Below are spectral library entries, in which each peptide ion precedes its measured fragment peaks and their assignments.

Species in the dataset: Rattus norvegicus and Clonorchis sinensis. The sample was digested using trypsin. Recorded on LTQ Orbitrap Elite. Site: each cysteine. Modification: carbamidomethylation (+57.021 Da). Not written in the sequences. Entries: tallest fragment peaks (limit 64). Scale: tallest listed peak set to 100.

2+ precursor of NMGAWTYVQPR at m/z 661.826
101.072,10% = imm Q
102.056,11%
104.054,12% = imm M
110.072,38%
112.088,8% = imm R-NH3
120.082,100%
129.103,32%
130.066,12%
130.087,12%
136.077,58% = imm Y
141.103,7%
143.118,8%
147.114,23%
153.067,14%
155.083,7%
156.078,9%
158.094,18% = y1-NH3+
159.061,7%
159.080,8%
159.093,54% = imm W
169.098,7%
169.134,8%
170.094,50%
171.114,12%
173.130,11%
175.120,43% = y1+
183.150,8%
185.093,8%
185.166,8%
186.088,9%
189.091,7%
197.130,10%
201.125,17%
203.105,9%
204.136,7%
207.114,21%
217.085,8%
217.098,10%
217.136,8%
218.097,25% = a2+
226.157,9%
228.136,11% = internal VQ
229.066,19% = b2-NH3+
235.112,7%
240.136,8%
244.076,8%
244.167,48%
246.093,59% = b2+
255.147,38% = y2-NH3+
258.147,10%
265.120,13% = internal TY
272.175,27% = y2+
284.199,8%
286.087,11% = b3-NH3+
303.114,27% = b3+
365.195,11%
366.180,8%
371.122,10%
400.234,11% = y3+
433.188,7%
499.305,12% = y4+
763.416,30% = y6+
949.498,15% = y7+
1077.553,23% = y9+
Conf.: very strong, 99%

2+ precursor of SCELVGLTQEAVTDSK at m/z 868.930
102.057,15% = imm E
105.068,22%
110.074,33%
120.081,26%
126.056,28%
129.103,35% = y1-H2O+
130.089,12% = y1-NH3+
133.046,15%
136.076,25%
138.056,17%
143.121,12%
144.068,21%
147.116,27% = y1+
157.062,17%
157.136,12%
159.093,26%
171.114,16%
175.120,36%
183.153,15%
185.130,18%
186.077,22%
197.132,10%
201.127,14%
204.088,19%
211.149,13%
212.104,25%
213.035,17%
215.140,16%
220.079,18% = a2+
226.123,12%
226.160,11%
228.138,13%
230.119,22%
232.076,18%
234.146,36% = y2+
240.139,11%
242.155,10%
243.139,12%
244.097,11%
248.072,93% = b2+
258.111,23%
258.149,14%
270.183,22% = internal LVG
272.165,11% = internal GLT
274.126,11%
284.200,18%
286.104,75%
290.082,22%
294.188,13%
303.118,11%
329.150,15% = internal QEA
349.178,15% = y3+
359.162,15%
377.115,100% = b3+
383.199,11%
403.172,14%
430.199,13% = internal TQEA
450.223,43% = y4+
490.201,9% = b4+
549.294,20% = y5+
620.338,14% = y6+
749.380,9% = y7+
926.515,14%
1148.585,9% = y11+
Conf.: very strong, 99%

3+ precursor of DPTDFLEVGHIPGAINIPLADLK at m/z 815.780
110.072,100% = imm H
120.082,28% = imm F
129.103,22% = y1-H2O+
130.087,12% = y1-NH3+
136.077,24%
147.114,29% = y1+
155.083,20% = internal PG
159.093,20%
167.082,14%
167.094,25% = internal GH-CO
171.114,11% = internal PT-CO
183.150,28% = internal IP-CO
185.093,96% = a2+
195.090,30% = internal GH
199.109,10% = internal PT
200.140,13% = internal IN-CO
211.146,32% = internal IP
213.088,48% = b2+
217.083,13% = internal TD
223.157,13%
226.120,54% = internal PGA
228.136,23% = internal IN
233.097,10%
233.167,10% = internal FL-CO
235.110,9% = internal DF-CO
243.135,13% = internal LE
260.199,43% = y2+
261.161,9% = internal FL
263.104,13% = internal DF
282.183,20% = internal PLA
294.158,24% = internal VGH
296.126,33% = b3-H2O+
300.156,11% = internal LAD
308.174,14% = internal GHI
311.210,24%
314.137,49% = b3+
339.204,25% = internal IPGA
364.154,13% = internal TDF
375.226,19% = y3+
376.190,11% = internal DFL
377.195,13%
395.205,13%
397.211,84% = internal PLAD
408.227,10%
411.154,21% = b4-H2O+
423.201,20% = internal EVGH
429.164,34% = b4+
436.222,36%
446.264,21% = y4+
453.249,44% = internal PGAIN
461.207,10% = internal PTDF
482.300,13%
505.234,10% = internal DFLE
508.291,19%
510.296,18% = internal PLADL
536.287,21%
538.340,19%
566.333,34% = internal PGAINI
576.233,18% = b5+
656.403,91% = y6+
689.316,12% = b6+
769.488,9% = y7+
818.357,9% = b7+
1221.720,12% = y12+
Conf.: very strong, 99%

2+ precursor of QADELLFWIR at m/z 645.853
101.071,29% = a1+
102.055,45% = imm E
110.072,73%
112.087,13% = imm R-NH3
116.071,14%
120.081,99% = imm F
129.103,32%
130.065,11%
130.086,10%
133.043,10%
136.076,37%
147.114,21%
154.098,61%
155.082,70%
158.093,23% = y1-NH3+
159.093,74% = imm W
172.109,39% = a2+
173.128,11%
175.087,13%
175.120,100% = y1+
182.093,22% = b2-H2O+
183.077,34% = b2-NH3+
183.149,13%
185.055,10%
187.072,12% = internal AD
197.128,15%
199.181,10% = internal LL-CO
200.103,11% = b2+
211.144,16%
215.138,14% = internal EL-CO
217.083,12% = internal DE-CO
223.156,11%
227.177,21% = internal LL
229.117,16%
233.164,12% = internal LF-CO
243.134,17% = internal EL
245.078,64% = internal DE
252.096,10%
261.160,15% = internal LF
271.178,31% = y2-NH3+
288.203,19% = y2+
297.120,33% = b3-H2O+
298.105,44% = b3-NH3+
306.160,20% = internal FW-CO
316.113,17% = internal ADE
334.157,23% = internal FW
358.163,22% = internal DEL
374.244,10% = internal LLF
398.167,11%
426.166,23% = b4-H2O+
427.149,24% = b4-NH3+
447.238,11% = internal LFW
457.256,21% = y3-NH3+
471.245,12% = internal DELL
474.283,33% = y3+
539.243,16% = b5-H2O+
604.329,13% = y4-NH3+
621.351,69% = y4+
734.442,56% = y5+
735.430,11%
847.528,34% = y6+
976.568,23% = y7+
1091.592,31% = y8+
1162.623,13% = y9+
Conf.: very strong, 99%